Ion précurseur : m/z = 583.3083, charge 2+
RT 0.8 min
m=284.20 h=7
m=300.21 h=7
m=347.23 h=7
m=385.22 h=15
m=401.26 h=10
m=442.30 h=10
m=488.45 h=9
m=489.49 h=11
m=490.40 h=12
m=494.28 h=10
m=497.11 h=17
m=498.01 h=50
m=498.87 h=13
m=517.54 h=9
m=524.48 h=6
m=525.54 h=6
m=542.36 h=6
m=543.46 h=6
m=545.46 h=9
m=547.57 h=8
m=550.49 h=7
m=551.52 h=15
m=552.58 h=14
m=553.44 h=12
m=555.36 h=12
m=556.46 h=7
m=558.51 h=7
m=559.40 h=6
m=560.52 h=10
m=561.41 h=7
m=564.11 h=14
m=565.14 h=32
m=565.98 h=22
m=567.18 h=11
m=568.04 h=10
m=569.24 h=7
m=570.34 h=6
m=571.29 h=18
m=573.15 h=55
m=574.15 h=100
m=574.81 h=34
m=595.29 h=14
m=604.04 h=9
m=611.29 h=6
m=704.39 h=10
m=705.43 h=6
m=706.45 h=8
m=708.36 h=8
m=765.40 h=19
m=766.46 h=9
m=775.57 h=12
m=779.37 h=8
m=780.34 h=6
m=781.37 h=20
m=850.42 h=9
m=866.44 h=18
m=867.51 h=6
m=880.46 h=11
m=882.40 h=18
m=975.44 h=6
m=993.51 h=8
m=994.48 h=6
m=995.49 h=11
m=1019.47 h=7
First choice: VALTGLTM[+31.9898]AEK
Confidence in the match: fairly confident
PTMs: dioxidation on M8 | Formula: C49H88N12O18S | Precursor error: -3.4 ppm | Cleavages seen: 7 of 10 | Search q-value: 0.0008 | Measured neutral mass: 1164.602 Da
Explained peaks: prec-H2O++ 574.15 | y9++ 498.01 | y7 781.37 | y8 882.40 | b4 385.22 | b6 555.36 | y9 995.49 | b5 442.30 | y6-H2O 706.45 | b10 1019.47 | y3 347.23 | b3 284.20 | y5 611.29

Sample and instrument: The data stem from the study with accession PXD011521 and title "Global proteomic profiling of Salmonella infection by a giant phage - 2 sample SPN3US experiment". Proteins were cut into peptides with trypsin. Data were collected on LTQ Orbitrap Velos. MS2 resolution: low (0.5 m/z tolerance).